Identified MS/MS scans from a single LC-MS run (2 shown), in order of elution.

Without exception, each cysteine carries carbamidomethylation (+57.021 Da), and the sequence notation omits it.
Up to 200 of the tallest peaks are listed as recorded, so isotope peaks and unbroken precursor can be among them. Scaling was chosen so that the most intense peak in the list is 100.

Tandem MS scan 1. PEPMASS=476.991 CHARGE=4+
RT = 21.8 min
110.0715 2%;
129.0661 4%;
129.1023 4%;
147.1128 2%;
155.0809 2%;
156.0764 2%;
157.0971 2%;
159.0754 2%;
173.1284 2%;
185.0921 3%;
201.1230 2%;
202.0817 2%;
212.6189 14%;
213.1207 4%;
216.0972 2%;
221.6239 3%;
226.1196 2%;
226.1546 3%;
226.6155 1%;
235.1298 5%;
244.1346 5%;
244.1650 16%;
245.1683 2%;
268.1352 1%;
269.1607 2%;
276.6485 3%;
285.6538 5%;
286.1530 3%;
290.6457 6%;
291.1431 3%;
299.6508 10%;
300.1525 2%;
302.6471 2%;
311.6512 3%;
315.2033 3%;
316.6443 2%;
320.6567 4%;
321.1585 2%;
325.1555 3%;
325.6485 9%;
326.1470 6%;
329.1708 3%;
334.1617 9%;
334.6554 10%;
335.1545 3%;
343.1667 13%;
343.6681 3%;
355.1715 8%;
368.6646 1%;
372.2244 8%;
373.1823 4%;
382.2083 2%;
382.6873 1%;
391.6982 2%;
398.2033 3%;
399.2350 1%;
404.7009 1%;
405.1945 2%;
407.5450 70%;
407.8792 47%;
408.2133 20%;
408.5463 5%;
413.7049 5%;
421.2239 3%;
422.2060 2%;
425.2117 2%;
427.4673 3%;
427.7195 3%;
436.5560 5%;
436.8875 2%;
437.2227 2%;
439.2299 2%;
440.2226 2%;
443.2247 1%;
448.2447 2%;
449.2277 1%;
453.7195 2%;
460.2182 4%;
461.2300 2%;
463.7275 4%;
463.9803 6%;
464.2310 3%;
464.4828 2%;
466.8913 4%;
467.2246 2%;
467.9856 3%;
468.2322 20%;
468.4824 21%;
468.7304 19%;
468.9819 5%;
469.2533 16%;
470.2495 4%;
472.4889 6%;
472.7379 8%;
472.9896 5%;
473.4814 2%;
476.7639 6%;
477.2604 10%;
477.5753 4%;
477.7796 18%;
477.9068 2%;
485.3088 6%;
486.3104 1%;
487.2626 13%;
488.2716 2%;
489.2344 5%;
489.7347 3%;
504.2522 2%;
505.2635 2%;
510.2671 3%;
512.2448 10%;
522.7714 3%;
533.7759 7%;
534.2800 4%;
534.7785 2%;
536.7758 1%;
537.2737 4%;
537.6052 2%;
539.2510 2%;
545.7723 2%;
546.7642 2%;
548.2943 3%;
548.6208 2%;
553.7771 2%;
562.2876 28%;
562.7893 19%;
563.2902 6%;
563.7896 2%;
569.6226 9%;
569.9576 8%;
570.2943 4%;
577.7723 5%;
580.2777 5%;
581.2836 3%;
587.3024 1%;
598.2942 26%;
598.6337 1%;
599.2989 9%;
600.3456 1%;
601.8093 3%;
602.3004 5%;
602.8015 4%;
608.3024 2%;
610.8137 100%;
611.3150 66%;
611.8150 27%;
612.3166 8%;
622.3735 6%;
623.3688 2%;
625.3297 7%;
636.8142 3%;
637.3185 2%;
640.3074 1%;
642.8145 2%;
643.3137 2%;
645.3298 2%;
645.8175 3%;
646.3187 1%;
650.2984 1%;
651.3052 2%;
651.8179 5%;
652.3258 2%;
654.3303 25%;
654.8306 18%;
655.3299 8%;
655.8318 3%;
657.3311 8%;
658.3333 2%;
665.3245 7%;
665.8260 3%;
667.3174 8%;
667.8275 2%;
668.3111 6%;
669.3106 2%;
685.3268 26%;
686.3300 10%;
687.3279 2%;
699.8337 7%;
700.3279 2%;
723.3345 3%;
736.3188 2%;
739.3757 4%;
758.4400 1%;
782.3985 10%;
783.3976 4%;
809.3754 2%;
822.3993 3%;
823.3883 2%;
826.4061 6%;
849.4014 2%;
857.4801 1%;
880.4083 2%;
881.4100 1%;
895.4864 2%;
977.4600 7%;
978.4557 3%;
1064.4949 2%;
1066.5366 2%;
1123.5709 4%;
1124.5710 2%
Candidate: ERSPQSPGGNICHLGAPK (secure)
Calculated monoisotopic mass: 1903.9323 Da
Matched intensity: 58%
Assignments: 610.8137 -> y_12++, 407.5450 -> y_12+++, 611.3150 -> y_12++ 13C, 407.8792 -> y_12+++ 13C, 611.8150 -> y_12++ 13C2, 598.2942 -> b_5, 685.3268 -> b_6, 654.3303 -> y_13++, 408.2133 -> y_12+++ 13C2, 654.8306 -> y_13++ 13C, 244.1650 -> y_2, 469.2533 -> internal RSPQ, 343.1667 -> b_6++, 299.6508 -> b_5++, 334.6554 -> b_6-NH3++, 686.3300 -> b_6 13C, 782.3985 -> y_7, 334.1617 -> b_6-H2O++, 599.2989 -> b_5 13C, 372.2244 -> y_4, 655.3299 -> y_13++ 13C2, 612.3166 -> y_12++ 13C3, 667.3174 -> b_6-H2O, 472.7379 -> p-NH3++++, 355.1715 -> b_3-H2O, 657.3311 -> a_6, 533.7759 -> y_10++, 472.4889 -> p-H2O++++, 290.6457 -> b_5-H2O++, 326.1470 -> internal PGGN, 622.3735 -> y_6, 485.3088 -> y_5, 602.3004 -> y_12-NH3++, 436.5560 -> y_13+++, 408.5463 -> y_12+++ 13C3, 472.9896 -> p-NH3++++ 13C, 783.3976 -> y_7 13C, 129.0661 -> internal GA, 373.1823 -> b_3, 534.2800 -> y_10++ 13C, 602.8015 -> y_12-NH3++ 13C, 129.1023 -> y_1-H2O, 226.1546 -> y_2-H2O, 343.6681 -> b_6++ 13C, 645.8175 -> y_13-NH3++, 655.8318 -> y_13++ 13C3, 335.1545 -> b_6-NH3++ 13C, 185.0921 -> internal SP, 315.2033 -> y_3, 895.4864 -> y_8, 157.0971 -> internal SP-CO, 658.3333 -> a_6 13C, 437.2227 -> y_13+++ 13C2, 147.1128 -> y_1, 300.1525 -> b_5++ 13C, 226.1196 -> internal PQ, 110.0715 -> imm(H), 436.8875 -> y_13+++ 13C, 553.7771 -> y_11-NH3++, 505.2635 -> y_9++, 216.0972 -> internal QS, 687.3279 -> b_6 13C2, 467.2246 -> internal PQSPG, 439.2299 -> internal PGGNI, 245.1683 -> y_2 13C, 155.0809 -> internal PG, 448.2447 -> y_8++, 534.7785 -> y_10++ 13C2, 645.3298 -> y_13-H2O++, 226.6155 -> b_4-H2O++, 486.3104 -> y_5 13C, 646.3187 -> y_13-NH3++ 13C, 382.6873 -> b_7-H2O++

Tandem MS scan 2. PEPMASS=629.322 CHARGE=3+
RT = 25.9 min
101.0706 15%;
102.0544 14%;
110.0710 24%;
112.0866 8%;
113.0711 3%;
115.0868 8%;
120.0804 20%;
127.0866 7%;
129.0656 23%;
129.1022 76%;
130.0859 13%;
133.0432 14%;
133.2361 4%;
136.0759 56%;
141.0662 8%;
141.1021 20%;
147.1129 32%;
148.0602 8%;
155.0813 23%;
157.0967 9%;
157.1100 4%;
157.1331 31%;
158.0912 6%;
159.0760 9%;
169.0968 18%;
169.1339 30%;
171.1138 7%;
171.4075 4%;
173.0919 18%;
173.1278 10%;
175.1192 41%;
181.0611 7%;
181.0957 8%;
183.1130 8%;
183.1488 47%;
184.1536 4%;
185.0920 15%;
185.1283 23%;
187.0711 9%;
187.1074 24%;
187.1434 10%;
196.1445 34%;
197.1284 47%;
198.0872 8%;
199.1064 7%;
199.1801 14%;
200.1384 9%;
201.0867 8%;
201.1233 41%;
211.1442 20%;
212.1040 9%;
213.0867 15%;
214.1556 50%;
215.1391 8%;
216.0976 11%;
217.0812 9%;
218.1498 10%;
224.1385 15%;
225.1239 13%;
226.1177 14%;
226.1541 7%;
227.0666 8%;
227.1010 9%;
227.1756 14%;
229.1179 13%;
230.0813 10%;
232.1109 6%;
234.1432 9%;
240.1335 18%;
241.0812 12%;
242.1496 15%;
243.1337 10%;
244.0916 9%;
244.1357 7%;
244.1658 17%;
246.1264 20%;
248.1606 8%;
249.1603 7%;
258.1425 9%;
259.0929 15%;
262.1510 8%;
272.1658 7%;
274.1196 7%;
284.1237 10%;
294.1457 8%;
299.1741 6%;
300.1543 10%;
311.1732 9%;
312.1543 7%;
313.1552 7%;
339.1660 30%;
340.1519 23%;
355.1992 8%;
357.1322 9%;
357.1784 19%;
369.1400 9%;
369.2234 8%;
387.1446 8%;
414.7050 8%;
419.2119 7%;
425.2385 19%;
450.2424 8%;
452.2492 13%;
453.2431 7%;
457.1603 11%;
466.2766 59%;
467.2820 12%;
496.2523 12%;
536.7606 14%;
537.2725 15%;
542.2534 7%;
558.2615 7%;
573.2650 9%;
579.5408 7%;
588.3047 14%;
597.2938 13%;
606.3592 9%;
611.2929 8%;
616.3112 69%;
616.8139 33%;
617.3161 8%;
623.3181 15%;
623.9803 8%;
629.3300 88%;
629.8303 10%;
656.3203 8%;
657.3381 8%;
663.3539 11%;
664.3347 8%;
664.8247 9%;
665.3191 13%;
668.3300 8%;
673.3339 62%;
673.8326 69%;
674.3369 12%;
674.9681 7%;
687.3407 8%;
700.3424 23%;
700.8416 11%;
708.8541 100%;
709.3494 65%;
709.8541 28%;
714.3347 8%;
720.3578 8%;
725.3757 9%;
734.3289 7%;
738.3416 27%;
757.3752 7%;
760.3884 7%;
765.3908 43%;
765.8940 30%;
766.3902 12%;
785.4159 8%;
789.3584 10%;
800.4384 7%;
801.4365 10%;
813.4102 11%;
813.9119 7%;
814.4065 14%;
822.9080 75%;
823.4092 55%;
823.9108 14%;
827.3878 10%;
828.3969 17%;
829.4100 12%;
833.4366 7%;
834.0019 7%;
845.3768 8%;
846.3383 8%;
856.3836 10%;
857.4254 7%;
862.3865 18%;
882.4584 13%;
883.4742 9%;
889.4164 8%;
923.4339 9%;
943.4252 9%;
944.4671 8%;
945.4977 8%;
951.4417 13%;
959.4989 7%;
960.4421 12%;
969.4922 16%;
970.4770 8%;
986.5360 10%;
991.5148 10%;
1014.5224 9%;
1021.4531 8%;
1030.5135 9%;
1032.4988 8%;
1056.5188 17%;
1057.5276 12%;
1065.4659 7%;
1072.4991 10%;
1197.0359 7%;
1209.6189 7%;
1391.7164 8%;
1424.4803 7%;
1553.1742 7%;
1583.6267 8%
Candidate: QIDIANGTSSGGYRPPPR (secure)
Calculated monoisotopic mass: 1884.9442 Da
Matched intensity: 39%
Assignments: 708.8541 -> y_14++, 822.9080 -> y_16++, 616.3112 -> y_12++, 673.8326 -> y_13++ 13C, 709.3494 -> y_14++ 13C, 673.3339 -> y_13++, 466.2766 -> y_4, 136.0759 -> imm(Y), 823.4092 -> y_16++ 13C, 214.1556 -> a_2, 765.3908 -> y_15++, 175.1192 -> y_1, 616.8139 -> y_12++ 13C, 765.8940 -> y_15++ 13C, 339.1660 -> b_3-H2O, 709.8541 -> y_14++ 13C2, 340.1519 -> b_3-NH3, 700.3424 -> y_14-NH3++, 357.1784 -> b_3, 1056.5188 -> y_10-NH3, 969.4922 -> y_9-NH3, 224.1385 -> b_2-H2O, 623.3181 -> p-H2O+++, 101.0706 -> a_1, 242.1496 -> b_2, 537.2725 -> y_10++, 823.9108 -> y_16++ 13C2, 225.1239 -> b_2-NH3, 452.2492 -> b_4-H2O, 882.4584 -> y_8-NH3, 674.3369 -> y_13++ 13C2, 1057.5276 -> y_10-NH3 13C, 766.3902 -> y_15++ 13C2, 467.2820 -> y_4 13C, 700.8416 -> y_14-NH3++ 13C, 813.4102 -> b_8, 300.1543 -> internal DIA, 664.8247 -> y_13-NH3++, 617.3161 -> y_12++ 13C2, 112.0866 -> imm(R-NH3), 664.3347 -> y_13-H2O++, 369.2234 -> y_3, 785.4159 -> a_8, 450.2424 -> y_8++, 299.1741 -> internal IAN, 158.0912 -> y_1-NH3, 157.1100 -> y_1-H2O

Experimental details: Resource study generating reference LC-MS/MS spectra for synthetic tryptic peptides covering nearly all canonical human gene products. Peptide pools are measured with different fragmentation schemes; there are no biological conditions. Recorded for this sample: run type: standard. Fragment ions were generated by HCD. The sample consists of synthetic peptides.